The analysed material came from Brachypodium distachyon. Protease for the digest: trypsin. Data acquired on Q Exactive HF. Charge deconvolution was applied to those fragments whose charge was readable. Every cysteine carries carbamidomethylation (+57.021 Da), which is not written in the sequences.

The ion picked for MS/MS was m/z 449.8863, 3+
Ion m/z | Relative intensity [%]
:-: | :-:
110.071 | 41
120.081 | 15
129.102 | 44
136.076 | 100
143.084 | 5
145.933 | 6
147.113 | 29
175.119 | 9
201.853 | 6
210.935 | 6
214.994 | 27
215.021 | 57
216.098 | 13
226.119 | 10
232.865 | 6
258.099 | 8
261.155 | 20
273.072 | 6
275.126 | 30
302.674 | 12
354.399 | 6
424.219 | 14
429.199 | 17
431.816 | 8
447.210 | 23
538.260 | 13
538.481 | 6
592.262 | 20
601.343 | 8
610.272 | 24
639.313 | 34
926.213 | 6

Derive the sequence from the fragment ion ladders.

With a charge of 3+, the precursor at m/z 449.8863 amounts to 1346.637 Da as a neutral molecule.

Reading the y ions from the C-terminus, with water plus a proton (19.018) as the start:
y1 147.113: +128.095 = K
y2 261.155: +114.042 = N
y3 424.219: +163.064 = Y
y4 538.260: +114.041 = N
y5 639.313: +101.053 = T
Taking the last y ion from MH+ leaves 708.33 = a gap that this step does not resolve

Reading from the N-terminal end, the b series starts at a proton (1.007):
b2 275.126: +274.119 = tentatively H + H
b4 447.210: +172.084 = a gap consistent with A + T
b5 610.272: +163.062 = Y

Given the precursor mass, the b ion at 610.272 and the y ion at 639.313 break bonds that are 99.07 apart: V

Partial sequence: <gap 274.119><gap 172.084>YVTNYNK.

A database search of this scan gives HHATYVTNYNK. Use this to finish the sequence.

- HH: calculated 274.118, observed 274.119
- AT: calculated 172.085, observed 172.084
Whole peptide: calculated 1346.637 Da, measured 1346.637.

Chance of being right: 0.99
Fragment ions: [(147.113, "y1"), (261.155, "y2"), (424.219, "y3"), (538.260, "y4"), (639.313, "y5"), (275.126, "b2"), (447.210, "b4"), (610.272, "b5"), (129.102, "y1-H2O"), (429.199, "b4-H2O"), (592.262, "b5-H2O"), (216.098, "int. TN"), (110.071, "immonium H"), (136.076, "immonium Y")]